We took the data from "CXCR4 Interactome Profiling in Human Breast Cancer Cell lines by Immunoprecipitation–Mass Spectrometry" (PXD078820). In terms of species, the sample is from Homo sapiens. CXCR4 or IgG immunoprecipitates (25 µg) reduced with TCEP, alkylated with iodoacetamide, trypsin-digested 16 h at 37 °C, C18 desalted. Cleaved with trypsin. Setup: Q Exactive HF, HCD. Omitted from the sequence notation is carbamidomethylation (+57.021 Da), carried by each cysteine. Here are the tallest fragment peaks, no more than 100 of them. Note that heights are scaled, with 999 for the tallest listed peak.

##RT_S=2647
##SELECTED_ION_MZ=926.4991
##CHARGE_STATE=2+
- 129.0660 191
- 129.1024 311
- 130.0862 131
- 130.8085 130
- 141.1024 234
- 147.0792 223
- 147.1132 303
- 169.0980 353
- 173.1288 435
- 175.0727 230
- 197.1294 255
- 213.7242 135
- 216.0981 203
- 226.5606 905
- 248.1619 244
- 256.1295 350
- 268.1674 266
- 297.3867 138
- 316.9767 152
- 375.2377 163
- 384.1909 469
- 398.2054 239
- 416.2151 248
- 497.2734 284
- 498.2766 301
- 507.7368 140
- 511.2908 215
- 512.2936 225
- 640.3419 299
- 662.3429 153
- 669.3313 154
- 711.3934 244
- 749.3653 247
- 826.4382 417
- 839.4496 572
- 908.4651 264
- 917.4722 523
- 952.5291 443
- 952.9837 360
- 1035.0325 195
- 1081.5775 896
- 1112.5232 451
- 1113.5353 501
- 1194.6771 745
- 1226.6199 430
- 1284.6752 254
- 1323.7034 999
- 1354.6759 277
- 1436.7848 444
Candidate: TVNTLEIELQAQHSLR (0.99)
PTMs: none | Formula: C79H134N24O27 | Mass error: -0.7 ppm | Bonds covered: 11 of 15 | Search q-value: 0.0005 | Measured neutral mass: 1850.984 Da | Stretches of unproven order: T1-V2, N3-T4, S14-R16
Annotation: y3 375.2377, y4 512.2936, y5 640.3419, y6 711.3934, y7 839.4496, y8 952.5291, y9 1081.5775, y10 1194.6771, y11 1323.7034, y11++ 662.3429, y12 1436.7848, y14++ 826.4382, b4 416.2151, b4-H2O 398.2054, b5-H2O 511.2908, a2 173.1288, NT internal 216.0981